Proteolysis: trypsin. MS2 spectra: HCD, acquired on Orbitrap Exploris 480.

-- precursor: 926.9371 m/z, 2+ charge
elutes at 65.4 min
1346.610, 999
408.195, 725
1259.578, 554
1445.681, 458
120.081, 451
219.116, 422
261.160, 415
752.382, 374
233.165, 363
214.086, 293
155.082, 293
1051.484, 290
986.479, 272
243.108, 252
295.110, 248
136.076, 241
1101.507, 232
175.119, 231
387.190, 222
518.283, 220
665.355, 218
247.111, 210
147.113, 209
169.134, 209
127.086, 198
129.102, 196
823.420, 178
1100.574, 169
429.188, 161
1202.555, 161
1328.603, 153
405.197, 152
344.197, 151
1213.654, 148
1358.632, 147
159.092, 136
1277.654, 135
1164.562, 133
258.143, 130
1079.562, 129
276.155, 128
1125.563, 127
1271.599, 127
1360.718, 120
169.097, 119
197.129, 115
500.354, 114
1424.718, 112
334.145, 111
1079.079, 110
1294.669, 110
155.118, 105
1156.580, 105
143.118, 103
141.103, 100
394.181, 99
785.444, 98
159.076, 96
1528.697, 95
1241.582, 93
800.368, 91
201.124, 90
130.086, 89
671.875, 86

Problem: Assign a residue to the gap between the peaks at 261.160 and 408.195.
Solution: A residue mass of 147.035, that of methionine (M) with oxidation, matches the observed gap of 147.035.

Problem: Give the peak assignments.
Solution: 1346.610 = y12, 408.195 = b3, 1259.578 = y11, 1445.681 = y13, 120.081 = Imm-F, 219.116 = internal M(ox)V-CO, 261.160 = b2, 752.382 = y6, 233.165 = a2, 986.479 = y8, 295.110 = internal FM(ox), 136.076 = Imm-Y, 387.190 = y3-H2O, 518.283 = y4, 665.355 = y5, 247.111 = internal M(ox)V, 147.113 = y1, 129.102 = y1-H2O, 823.420 = y7, 1202.555 = y10, 1328.603 = y12-H2O, 405.197 = y3, 344.197 = b3-CH4SO, 258.143 = y2-H2O, 276.155 = y2, 1271.599 = b12-CH4SO, 334.145 = internal M(ox)VS, 394.181 = internal FM(ox)V, 159.076 = internal GT, 130.086 = y1-NH3

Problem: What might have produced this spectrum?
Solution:
1) IFM(ox)VSGTDYASFIEEK [99%]
Further peaks fit a co-eluting peptide: NQWFLIAQDSM(ox)SLAGR, charge 2, m/z 926.95; its peaks: 175.119 = y1, 243.108 = b2, 429.188 = b3, 1051.484 = y10, 1164.562 = y11, 1277.654 = y12, 1424.718 = y13